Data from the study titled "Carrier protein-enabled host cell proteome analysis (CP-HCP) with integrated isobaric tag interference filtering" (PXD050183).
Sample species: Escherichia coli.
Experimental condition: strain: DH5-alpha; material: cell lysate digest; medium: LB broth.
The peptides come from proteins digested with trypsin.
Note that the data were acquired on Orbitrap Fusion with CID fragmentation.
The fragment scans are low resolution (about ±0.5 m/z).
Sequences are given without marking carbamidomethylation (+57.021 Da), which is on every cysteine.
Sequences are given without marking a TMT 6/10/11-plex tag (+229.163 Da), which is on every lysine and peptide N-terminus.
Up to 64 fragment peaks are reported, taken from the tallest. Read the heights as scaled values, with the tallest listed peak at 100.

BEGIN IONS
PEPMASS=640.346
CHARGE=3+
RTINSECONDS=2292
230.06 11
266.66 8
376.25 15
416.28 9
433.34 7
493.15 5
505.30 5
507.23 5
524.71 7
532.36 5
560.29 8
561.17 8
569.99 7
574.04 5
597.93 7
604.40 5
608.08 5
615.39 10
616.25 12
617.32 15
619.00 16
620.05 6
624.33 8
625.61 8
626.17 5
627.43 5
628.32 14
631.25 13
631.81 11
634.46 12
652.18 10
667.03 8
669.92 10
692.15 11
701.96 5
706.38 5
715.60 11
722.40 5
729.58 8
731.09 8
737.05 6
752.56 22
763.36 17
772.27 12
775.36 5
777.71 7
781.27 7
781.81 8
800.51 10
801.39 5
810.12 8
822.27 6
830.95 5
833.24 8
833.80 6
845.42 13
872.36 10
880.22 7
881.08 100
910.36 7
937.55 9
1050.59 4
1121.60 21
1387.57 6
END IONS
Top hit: ADAEFFFNTDRK
Certainty: 0.99
Mods: only the fixed ones; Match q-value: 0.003; Cleavage: one end was not made by the enzyme
Explained peaks: 266.66 y2++ | 376.25 y1 | 416.28 b2 | 505.30 y6++ | 532.36 y2 | 616.25 b4 | 634.46 p-H2O+++ | 652.18 y8++ | 752.56 y10++ | 763.36 b5 | 772.27 b11++ | 810.12 y11++ | 845.42 y5-NH3 | 910.36 b6 | 1387.57 b10